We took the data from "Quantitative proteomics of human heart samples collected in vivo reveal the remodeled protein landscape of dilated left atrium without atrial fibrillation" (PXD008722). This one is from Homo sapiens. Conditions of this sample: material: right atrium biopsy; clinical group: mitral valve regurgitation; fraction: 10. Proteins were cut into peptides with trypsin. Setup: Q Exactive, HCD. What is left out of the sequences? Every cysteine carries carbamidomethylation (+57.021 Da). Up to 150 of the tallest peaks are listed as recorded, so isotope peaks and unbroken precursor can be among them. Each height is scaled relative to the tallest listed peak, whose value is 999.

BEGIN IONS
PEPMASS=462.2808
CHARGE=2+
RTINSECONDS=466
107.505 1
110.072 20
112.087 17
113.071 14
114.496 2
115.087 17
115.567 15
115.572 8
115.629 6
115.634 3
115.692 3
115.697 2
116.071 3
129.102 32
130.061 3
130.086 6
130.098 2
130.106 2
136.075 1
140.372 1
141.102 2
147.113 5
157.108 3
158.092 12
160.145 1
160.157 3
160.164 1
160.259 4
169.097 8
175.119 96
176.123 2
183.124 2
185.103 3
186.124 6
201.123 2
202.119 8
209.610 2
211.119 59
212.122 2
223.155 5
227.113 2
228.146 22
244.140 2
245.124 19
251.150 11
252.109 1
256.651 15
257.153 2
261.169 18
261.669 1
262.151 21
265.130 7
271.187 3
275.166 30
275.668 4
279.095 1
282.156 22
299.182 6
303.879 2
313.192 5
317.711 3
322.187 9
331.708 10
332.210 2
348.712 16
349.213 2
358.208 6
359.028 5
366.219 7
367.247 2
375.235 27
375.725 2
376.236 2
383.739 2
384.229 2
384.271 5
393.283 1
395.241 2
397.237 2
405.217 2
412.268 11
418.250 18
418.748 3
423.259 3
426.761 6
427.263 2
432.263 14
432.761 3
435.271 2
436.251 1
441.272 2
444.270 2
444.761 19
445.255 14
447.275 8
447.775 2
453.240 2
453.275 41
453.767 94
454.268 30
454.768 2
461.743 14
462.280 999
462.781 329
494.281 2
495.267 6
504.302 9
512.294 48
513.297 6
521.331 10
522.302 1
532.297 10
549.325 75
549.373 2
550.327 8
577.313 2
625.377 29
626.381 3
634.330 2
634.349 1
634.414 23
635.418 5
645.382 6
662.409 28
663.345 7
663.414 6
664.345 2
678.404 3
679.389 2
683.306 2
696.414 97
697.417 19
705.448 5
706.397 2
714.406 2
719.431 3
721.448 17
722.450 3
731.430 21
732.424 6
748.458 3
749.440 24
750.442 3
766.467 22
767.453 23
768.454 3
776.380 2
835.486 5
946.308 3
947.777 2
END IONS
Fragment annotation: y1+ 175.12; y2+ 262.15; y3+ 375.24; y4+ 512.29; y4++ 256.65; y5+ 625.38; y5++ 313.19; y6+ 696.41; y6++ 348.71; y7++ 426.76; b2+ 228.15; b3+ 299.18; b4+ 412.27; b5+ 549.33; b5++ 275.17; b6+ 662.41; b6++ 331.71; b7+ 749.44; y1-H2O+ 157.11; y1-NH3+ 158.09; y2-H2O+ 244.14; y2-NH3+ 245.12; y3-NH3+ 358.21; y4-H2O+ 494.28; y4-NH3+ 495.27; y6-H2O+ 678.40; y6-NH3+ 679.39; y7-NH3+ 835.49; y7-NH3++ 418.25; b2-NH3+ 211.12; b3-NH3+ 282.16; b4-NH3+ 395.24; b5-NH3+ 532.30; b6-NH3+ 645.38; b7-H2O+ 731.43; b7-H2O++ 366.22; a3+ 271.19; a4+ 384.27; a5+ 521.33; a6+ 634.41; a7+ 721.45; p-H2O++ 453.28; p-NH3++ 453.77; p++ 462.28; internal-IS 201.12; internal-LH-CO 223.16; internal-LH 251.15; internal-ALH 322.19; internal-ALHI 435.27; imm. H 110.07; imm. R-NH3 112.09; y1+ 13C 176.12; b2-NH3+ 13C 212.12; y4++ 13C 257.15; b5++ 13C 275.67; b6++ 13C 332.21; y6++ 13C 349.21; y3+ 13C 376.24; y7-NH3++ 13C 418.75; y7++ 13C 427.26; p-NH3++ 13C 454.27; p-NH3++ 13C2 454.77; p++ 13C 462.78; y4+ 13C 513.30; b5+ 13C 550.33; y5+ 13C 626.38; a6+ 13C 635.42; b6+ 13C 663.41; y6+ 13C 697.42; a7+ 13C 722.45; b7+ 13C 750.44
ID: ARALHISR 99%
Mods: none; Chemical formula: C39H70N16O10; Share of listed intensity explained: 86%; From protein: Methylcrotonoyl-CoA carboxylase beta chain, mitochondrial (MCCC2, Q9HCC0); Location: 71-78; Neutral mass: 922.547 Da